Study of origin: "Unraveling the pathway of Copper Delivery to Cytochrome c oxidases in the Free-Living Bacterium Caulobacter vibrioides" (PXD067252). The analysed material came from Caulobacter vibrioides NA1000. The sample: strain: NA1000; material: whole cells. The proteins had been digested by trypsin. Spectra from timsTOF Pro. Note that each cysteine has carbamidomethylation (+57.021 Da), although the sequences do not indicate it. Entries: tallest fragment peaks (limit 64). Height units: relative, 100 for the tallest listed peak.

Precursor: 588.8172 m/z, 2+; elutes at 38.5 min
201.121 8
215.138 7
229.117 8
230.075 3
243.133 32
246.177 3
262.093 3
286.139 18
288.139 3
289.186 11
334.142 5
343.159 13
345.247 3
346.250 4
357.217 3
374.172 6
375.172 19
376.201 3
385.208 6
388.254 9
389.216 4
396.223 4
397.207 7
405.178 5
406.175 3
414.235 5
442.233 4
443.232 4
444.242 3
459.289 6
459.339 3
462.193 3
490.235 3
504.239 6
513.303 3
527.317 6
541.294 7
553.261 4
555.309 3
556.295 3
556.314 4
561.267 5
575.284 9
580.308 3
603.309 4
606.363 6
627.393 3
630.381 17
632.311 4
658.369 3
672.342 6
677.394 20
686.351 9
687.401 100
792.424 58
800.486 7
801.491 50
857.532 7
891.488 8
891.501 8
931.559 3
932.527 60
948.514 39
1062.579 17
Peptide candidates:
#1 DLGVDAFAVAAK: near certain, 99%
Modifications: none; Chemical formula: C53H85N13O17; Monoisotopic mass: 1175.6186 Da; Precursor error: +1.0 ppm; Bond coverage: 8 of 11; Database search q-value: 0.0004; Source protein: M14 peptidase-family protein (CCNA_01036, A0A0H3C6B8)
Fragment assignments: {"201.121": "a2", "229.117": "b2", "286.139": "b3", "289.186": "y3", "334.142": "DAF internal", "343.159": "GVDA internal", "385.208": "b4", "388.254": "y4", "389.216": "AFAV internal", "405.178": "DAFA internal", "459.289": "y5", "553.261": "b6-H2O", "580.308": "precursor-NH3²⁺", "606.363": "y6", "677.394": "y7", "792.424": "y8", "891.488": "y9", "948.514": "y10"}